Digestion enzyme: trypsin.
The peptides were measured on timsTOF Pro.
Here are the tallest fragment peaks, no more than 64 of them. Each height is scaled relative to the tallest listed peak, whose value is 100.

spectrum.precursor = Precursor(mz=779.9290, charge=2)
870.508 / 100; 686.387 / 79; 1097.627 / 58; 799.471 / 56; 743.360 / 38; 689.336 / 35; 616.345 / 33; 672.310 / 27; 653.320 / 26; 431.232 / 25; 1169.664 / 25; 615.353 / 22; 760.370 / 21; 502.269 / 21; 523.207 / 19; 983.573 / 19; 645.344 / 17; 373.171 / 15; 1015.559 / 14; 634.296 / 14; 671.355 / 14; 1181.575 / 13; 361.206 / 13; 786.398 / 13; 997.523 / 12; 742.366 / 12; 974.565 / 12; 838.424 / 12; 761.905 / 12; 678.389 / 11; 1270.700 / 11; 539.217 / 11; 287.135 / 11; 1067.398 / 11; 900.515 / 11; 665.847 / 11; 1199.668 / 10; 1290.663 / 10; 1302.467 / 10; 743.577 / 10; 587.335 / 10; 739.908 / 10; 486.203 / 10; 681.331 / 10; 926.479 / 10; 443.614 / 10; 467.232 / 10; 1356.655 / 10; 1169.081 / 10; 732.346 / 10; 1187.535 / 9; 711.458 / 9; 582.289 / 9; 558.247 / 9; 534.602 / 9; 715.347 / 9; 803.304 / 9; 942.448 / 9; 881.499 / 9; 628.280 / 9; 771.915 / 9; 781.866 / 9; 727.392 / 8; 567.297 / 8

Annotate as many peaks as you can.
y5 = 431.232, y6 = 502.269, y7 = 615.353, y8 = 686.387, y9 = 799.471, y10 = 870.508, y12 = 1097.627, b7 = 689.336, b8 = 760.370, b4-18 = 373.171, b6-18 = 558.247, b7-17 = 672.310, b8-18 = 742.366, b8-17 = 743.360, b10-18 = 926.479, internal TAN = 287.135

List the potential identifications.
STTTANLALALAAGGAR
Conf.: 99%

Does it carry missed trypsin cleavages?
Zero.

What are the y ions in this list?
y5, y6, y7, y8, y9, y10 and y12.

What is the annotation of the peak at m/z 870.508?
m/z 870.508 is assigned as y10, that is, the last 10 residues (ALALAAGGAR), charge 1+.